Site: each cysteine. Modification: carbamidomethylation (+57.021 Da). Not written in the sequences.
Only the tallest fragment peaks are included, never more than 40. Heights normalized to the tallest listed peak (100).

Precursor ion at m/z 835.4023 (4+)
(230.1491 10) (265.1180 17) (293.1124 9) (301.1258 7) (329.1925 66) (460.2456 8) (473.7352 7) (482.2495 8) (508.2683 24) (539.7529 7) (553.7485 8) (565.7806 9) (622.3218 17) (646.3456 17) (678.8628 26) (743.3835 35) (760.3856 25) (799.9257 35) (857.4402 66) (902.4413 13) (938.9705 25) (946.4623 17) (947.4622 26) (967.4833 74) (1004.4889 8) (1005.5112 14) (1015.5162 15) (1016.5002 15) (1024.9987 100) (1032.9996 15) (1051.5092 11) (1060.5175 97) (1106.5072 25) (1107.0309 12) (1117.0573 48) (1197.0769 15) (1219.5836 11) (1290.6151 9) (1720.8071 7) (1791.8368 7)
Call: TKETSVNWCLADGYDLEILDGTRGTVDGPR, near certain
Calculated monoisotopic mass: 3337.5885 Da; Cleavages seen: 18 of 29; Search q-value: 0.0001; Measured neutral mass: 3337.580 Da; Order taken from the database: T1-K2, E3-T4, S5-V6, G21-D27, G28-R30
Fragment assignments:
- 329.1925: y_3 +GPR
- 1015.5162: y_10
- 508.2683: y_10++
- 565.7806: y_11++ +D
- 622.3218: y_12++ +L
- 678.8628: y_13++ +I
- 743.3835: y_14++ +E
- 799.9257: y_15++ +L
- 857.4402: y_16++ +D
- 938.9705: y_17++ +Y
- 967.4833: y_18++ +G
- 1024.9987: y_19++ +D
- 1060.5175: y_20++ +A
- 1117.0573: y_21++ +L
- 1197.0769: y_22++ +C
- 230.1491: b_2 +TK
- 460.2456: b_4 +ET
- 646.3456: b_6 +SV
- 760.3856: b_7 +N
- 946.4623: b_8 +W
- 473.7352: b_8++
- 1106.5072: b_9 +C
- 553.7485: b_9++
- 1219.5836: b_10 +L
- 1290.6151: b_11 +A
- 1016.5002: y_19-NH3++
- 1051.5092: y_20-H2O++

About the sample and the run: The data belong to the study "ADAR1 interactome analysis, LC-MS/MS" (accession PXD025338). Taxonomy: Homo sapiens. Sample details: strain: HEK-293T; material: cells. Digest: trypsin. Fragmentation: HCD; instrument: Q Exactive.